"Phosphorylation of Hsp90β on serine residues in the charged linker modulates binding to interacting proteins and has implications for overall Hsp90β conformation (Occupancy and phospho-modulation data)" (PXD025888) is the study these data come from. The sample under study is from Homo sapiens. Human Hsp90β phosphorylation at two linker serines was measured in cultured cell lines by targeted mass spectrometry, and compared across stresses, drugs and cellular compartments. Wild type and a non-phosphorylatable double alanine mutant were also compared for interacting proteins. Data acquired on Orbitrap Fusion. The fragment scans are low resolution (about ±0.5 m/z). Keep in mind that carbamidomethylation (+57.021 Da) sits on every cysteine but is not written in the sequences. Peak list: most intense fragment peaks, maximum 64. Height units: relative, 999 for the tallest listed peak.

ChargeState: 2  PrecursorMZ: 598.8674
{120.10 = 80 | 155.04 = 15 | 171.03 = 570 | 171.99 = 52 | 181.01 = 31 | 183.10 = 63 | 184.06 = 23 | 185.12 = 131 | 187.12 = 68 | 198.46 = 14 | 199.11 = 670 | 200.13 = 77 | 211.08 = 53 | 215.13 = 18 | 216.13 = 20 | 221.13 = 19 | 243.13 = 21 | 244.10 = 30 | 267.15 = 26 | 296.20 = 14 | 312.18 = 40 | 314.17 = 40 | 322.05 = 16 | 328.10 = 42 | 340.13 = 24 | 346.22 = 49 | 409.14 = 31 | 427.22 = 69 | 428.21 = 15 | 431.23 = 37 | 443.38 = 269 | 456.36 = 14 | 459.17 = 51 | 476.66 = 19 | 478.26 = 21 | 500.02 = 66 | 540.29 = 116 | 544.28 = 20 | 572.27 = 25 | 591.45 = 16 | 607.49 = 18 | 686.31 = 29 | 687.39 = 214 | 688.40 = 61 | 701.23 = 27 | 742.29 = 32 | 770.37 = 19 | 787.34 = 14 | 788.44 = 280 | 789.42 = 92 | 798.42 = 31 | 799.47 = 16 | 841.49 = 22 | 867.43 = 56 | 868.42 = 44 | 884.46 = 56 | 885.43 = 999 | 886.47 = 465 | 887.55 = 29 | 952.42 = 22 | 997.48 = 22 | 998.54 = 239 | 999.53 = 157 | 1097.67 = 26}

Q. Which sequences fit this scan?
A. VVLPTFILER(+10.01) (prob. 99%)

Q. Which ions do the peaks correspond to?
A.
ion	m/z
Imm-F	120.10
a2	171.03
b2-H2O	181.01
y1	185.12
b2	199.11
b3	312.18
y2	314.17
y3	427.22
y3 13C	428.21
y7 2+	443.38
y4	540.29
y5	687.39
y5 13C	688.40
y6	788.44
y6 13C	789.42
y7-H2O	867.43
y7	885.43
y7 13C	886.47
y8	998.54
y8 13C	999.53
y9	1097.67